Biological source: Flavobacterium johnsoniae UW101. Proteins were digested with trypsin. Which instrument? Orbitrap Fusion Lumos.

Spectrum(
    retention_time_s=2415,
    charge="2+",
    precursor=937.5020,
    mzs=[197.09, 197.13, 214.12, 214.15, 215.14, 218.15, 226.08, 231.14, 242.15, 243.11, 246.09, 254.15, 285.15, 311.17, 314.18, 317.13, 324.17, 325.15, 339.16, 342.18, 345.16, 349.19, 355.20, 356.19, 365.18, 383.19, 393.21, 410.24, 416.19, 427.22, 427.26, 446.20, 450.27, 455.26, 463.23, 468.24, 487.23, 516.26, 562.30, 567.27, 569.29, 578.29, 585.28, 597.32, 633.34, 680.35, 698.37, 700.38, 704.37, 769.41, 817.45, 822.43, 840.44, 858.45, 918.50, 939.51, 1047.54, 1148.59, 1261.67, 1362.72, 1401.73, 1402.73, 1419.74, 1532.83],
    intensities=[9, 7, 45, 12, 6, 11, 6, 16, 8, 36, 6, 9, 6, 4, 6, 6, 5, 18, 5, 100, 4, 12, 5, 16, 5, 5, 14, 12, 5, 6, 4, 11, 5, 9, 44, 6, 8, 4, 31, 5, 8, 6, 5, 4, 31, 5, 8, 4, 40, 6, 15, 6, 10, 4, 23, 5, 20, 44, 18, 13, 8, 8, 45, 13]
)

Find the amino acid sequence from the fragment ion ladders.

A precursor at m/z 937.5020 with charge 2+ means a neutral mass of 1872.989 Da.

y series, C-terminal end first, starting from the mass of water plus a proton (19.018):
y2 218.15: +199.13 = maybe A + K; order not shown
y3 349.19: +131.04 = M
y4 463.23: +114.04 = N
y5 562.30: +99.07 = V
y6 633.34: +71.04 = A
y7 704.37: +71.03 = A
y8 817.45: +113.08 = L/I
y9 918.50: +101.05 = T
y10 1047.54: +129.04 = E
y11 1148.59: +101.05 = T
y12 1261.67: +113.08 = L/I
y13 1362.72: +101.05 = T
y14 1419.74: +57.02 = G
y15 1532.83: +113.09 = L/I
Mass difference, last y ion to MH+: 341.17 = a stretch that the mass alone does not identify

b-ion series, N-terminus onward, starting at 1.007 (a proton):
b2 214.12: +213.11 = maybe G + R, or N + V; order not shown
b3 342.18: +128.06 = Q
b4 455.26: +113.08 = L/I

Sequence with mass gaps: [gap 213.11]QLGTLTETLAAVNM[gap 199.13]. Read L as L or I.

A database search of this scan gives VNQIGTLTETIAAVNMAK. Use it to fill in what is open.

VN accounts for the 213.11 gap (calc. 213.111).
AK accounts for the 199.13 gap (calc. 199.132).
The peptide's calculated mass is 1872.998 Da.

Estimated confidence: confident, 99%
Peak annotations: 218.15 = y2; 349.19 = y3; 463.23 = y4; 562.30 = y5; 633.34 = y6; 704.37 = y7; 817.45 = y8; 918.50 = y9; 1047.54 = y10; 1148.59 = y11; 1261.67 = y12; 1362.72 = y13; 1419.74 = y14; 1532.83 = y15; 214.12 = b2; 342.18 = b3; 455.26 = b4; 446.20 = y4-NH3; 1401.73 = y14-H2O; 1402.73 = y14-NH3; 822.43 = y16-NH3++; 197.09 = b2-NH3; 324.17 = b3-H2O; 325.15 = b3-NH3; 314.18 = a3; 427.26 = a4; 197.13 = int(TL-H2O); 214.15 = int(QI-CO); 215.14 = int(TL); 242.15 = int(QI); 243.11 = int(NQ); 246.09 = int(NM); 285.15 = int(AVN); 317.13 = int(NMA); 345.16 = int(VNM); 356.19 = int(NQI); 416.19 = int(AVNM)